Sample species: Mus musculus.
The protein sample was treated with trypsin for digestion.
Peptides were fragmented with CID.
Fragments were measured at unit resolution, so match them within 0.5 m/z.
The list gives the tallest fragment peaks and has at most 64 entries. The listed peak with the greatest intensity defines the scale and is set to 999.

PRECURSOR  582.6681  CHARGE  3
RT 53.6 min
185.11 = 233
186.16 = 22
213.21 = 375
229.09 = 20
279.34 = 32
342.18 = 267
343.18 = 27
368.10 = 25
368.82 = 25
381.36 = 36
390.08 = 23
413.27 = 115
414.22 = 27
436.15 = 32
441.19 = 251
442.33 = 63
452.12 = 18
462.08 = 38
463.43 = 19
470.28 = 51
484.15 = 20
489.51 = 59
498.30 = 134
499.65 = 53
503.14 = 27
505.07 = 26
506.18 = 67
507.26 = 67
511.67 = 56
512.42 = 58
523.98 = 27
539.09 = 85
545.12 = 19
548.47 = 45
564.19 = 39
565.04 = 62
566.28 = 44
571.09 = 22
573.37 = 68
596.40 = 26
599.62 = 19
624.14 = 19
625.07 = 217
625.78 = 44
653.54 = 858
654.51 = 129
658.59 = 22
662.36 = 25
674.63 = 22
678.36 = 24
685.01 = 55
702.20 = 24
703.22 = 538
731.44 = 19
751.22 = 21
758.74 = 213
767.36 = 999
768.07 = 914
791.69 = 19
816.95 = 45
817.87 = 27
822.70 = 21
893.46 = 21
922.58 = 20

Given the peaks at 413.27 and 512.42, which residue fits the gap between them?
For a gap of 99.15, the match is valine (V), with residue mass 99.07.

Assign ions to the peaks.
[(413.27, "y3 +K[Label:13C(6)]IF"), (512.42, "y4 +V"), (539.09, "y9^2+"), (596.40, "y10^2+ +D"), (625.07, "y11^2+ +G"), (653.54, "y12^2+ +G"), (703.22, "y13^2+ +V"), (767.36, "y14^2+ +E"), (816.95, "y15^2+ +V"), (213.21, "b2 +LV"), (342.18, "b3 +E"), (441.19, "b4 +V"), (498.30, "b5 +G"), (185.11, "a2"), (758.74, "y14-18^2+ or y14-17^2+"), (414.22, "y3 isotope"), (442.33, "b4 isotope")]

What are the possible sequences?
LVEVGGDVQLHSVK[Label:13C(6)]IF (prob. 0.99)

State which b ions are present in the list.
b2, b3, b4 and b5.